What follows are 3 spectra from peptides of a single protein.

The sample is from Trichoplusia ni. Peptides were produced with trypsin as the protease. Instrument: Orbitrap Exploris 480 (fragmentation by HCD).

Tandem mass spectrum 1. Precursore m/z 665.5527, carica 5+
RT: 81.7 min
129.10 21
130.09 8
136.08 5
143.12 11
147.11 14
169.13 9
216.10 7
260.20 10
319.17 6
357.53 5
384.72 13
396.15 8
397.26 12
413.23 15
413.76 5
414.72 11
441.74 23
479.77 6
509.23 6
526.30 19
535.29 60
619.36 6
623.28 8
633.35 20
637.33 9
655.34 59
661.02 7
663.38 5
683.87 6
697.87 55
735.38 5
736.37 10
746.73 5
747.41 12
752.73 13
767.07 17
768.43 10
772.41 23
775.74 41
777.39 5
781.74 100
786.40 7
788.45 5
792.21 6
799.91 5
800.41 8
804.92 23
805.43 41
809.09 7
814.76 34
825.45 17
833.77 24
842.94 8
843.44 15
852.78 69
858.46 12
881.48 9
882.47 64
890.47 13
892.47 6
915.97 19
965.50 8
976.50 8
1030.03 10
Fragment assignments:
  147.11 y1
  260.20 y2
  397.26 y3
  526.30 y4
  655.34 y5
  768.43 y6
  384.72 y6^2+
  825.45 y7
  882.47 y8
  441.74 y8^2+
  858.46 y16^2+
  915.97 y17^2+
  965.50 y18^2+
  1030.03 y19^2+
  414.72 b7^2+
  535.29 b9^2+
  633.35 b11^2+
  697.87 b12^2+
  747.41 b13^2+
  804.92 b14^2+
  752.73 b20^3+
  781.74 b21^3+
  814.76 b22^3+
  833.77 b23^3+
  852.78 b24^3+
  890.47 b25^3+
  976.50 b27^3+
  129.10 y1-H2O
  130.09 y1-NH3
  637.33 y5-H2O
  319.17 y5-H2O^2+
  396.15 internal-EEH
  509.23 internal-LEEH
  805.43 b14^2+ M+1
Candidate: TDRALRDIQPVEVDGSVRFTSVGGLEEHIK (confidence 0.99)

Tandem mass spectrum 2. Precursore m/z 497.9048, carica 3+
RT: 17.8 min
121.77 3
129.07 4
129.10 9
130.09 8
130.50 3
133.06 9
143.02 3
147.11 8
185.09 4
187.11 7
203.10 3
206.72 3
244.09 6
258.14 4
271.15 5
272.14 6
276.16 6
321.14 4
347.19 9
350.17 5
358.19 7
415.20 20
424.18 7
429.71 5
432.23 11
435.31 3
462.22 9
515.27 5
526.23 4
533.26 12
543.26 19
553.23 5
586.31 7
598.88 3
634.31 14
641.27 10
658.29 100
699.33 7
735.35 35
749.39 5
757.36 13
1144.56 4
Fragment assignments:
  147.11 y1
  276.16 y2
  347.19 y3
  462.22 y4
  533.26 y5
  634.31 y6
  735.35 y7
  271.15 b2
  358.19 b3
  415.20 b4
  543.26 b5
  272.14 b5^2+
  658.29 b6
  757.36 b7
  429.71 b8^2+
  129.10 y1-H2O
  130.09 y1-NH3
  258.14 y2-H2O
  526.23 b5-NH3
  641.27 b6-NH3
  321.14 b6-NH3^2+
  515.27 a5
  185.09 internal-TT-H2O
  203.10 internal-TT
  244.09 internal-QD
Candidate: RNSGQDVTTADAEK (confidence 0.99)

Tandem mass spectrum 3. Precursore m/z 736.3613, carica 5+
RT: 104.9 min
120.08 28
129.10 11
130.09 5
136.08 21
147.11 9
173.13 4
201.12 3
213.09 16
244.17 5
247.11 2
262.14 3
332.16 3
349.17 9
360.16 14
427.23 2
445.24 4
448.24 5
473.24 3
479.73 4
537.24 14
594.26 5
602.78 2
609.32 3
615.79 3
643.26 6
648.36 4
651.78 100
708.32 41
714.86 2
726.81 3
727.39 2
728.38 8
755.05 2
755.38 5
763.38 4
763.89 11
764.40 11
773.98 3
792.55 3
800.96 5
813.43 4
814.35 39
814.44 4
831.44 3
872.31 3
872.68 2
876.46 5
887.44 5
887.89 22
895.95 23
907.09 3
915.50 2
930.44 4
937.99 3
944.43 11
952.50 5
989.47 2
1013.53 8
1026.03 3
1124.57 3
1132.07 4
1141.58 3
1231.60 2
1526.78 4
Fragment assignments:
  147.11 y1
  262.14 y2
  349.17 y3
  448.24 y4
  648.36 y6
  763.38 y7
  876.46 y8
  1013.53 y9
  1141.58 y10
  728.38 y13^2+
  1526.78 y14
  763.89 y14^2+
  895.95 y16^2+
  952.50 y17^2+
  1026.03 y18^2+
  1132.07 y20^2+
  755.05 y20^3+
  479.73 b8^2+
  537.24 b9^2+
  594.26 b10^2+
  651.78 b11^2+
  708.32 b12^2+
  887.89 b15^2+
  944.43 b16^2+
  129.10 y1-H2O
  130.09 y1-NH3
  755.38 y14-NH3^2+
  887.44 y16-NH3^2+
  643.26 b11-NH3^2+
  173.13 internal-SI-CO
  201.12 internal-SI
  213.09 internal-PD
  360.16 internal-PDF
  473.24 internal-LPDF
  120.08 F immonium
  136.08 Y immonium
  764.40 y14^2+ M+1
Candidate: RRQEEGMADNDLPDFIYTASNLQHIDSIVSDK (confidence 0.90)

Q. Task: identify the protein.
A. ATPase family AAA domain-containing protein 2-like isoform X1 (LOC113497829, A0A7E5VYJ1).

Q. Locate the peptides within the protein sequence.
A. TDRALRDIQPVEVDGSVRFTSVGGLEEHIK (412-441), RRQEEGMADNDLPDFIYTASNLQHIDSIVSDK (1062-1093), RNSGQDVTTADAEK (1214-1227).

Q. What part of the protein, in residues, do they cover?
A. They cover 6% of the protein, 76 of its 1318 residues.